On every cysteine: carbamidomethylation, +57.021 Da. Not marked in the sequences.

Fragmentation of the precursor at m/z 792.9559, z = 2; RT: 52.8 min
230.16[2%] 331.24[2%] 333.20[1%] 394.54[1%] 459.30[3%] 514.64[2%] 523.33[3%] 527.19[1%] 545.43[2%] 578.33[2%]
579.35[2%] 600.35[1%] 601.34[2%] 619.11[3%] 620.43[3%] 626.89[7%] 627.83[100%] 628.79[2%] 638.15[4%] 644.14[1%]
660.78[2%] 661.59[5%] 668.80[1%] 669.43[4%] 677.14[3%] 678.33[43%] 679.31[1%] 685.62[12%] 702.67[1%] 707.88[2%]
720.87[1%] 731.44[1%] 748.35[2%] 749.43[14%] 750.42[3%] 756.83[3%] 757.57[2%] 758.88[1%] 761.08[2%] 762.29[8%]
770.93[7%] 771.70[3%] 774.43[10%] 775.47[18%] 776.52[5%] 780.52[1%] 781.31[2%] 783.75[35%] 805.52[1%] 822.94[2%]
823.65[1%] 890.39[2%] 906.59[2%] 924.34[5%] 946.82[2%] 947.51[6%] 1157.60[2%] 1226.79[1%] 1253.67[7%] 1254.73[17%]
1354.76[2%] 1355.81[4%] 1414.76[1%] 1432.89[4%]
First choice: TQTPPLGQTPQLGLK[Label:13C(6)], probability 99%
Theoretical neutral mass: 1583.8978 Da | Intensity explained: 61% | Cleavages seen: 8 of 14 | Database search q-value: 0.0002 | From protein: Eukaryotic translation initiation factor 4 gamma 2 (Eif4g2, Q62448) | Neutral mass: 1583.897 Da | Residues whose order the peaks leave open: T1-Q2, P5-L6, P10-L14
Fragment matches: 661.59 -> y6 | 762.29 -> y7 +T | 890.39 -> y8 +Q | 947.51 -> y9 +G | 579.35 -> y11²⁺ +PL | 1254.73 -> y12 +P | 627.83 -> y12²⁺ | 1355.81 -> y13 +T | 331.24 -> b3 +TQT | 638.15 -> b6 +PPL | 924.34 -> b9 +GQT | 1432.89 -> b14 | 620.43 -> b6-H2O | 906.59 -> b9-H2O | 678.33 -> y13²⁺ or b7-NH3 | 783.75 -> prec-H2O²⁺

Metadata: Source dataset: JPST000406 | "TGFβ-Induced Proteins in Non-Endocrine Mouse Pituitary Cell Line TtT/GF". Biological source: Mus musculus. Recorded for this sample: strain: TtT/GF; material: cultured cells; silac mix: vehicle (light) and TGFβ (heavy); fraction: fraction 22. Enzyme: trypsin. Acquisition instrument: LTQ Orbitrap. Fragment tolerance: 0.5 m/z.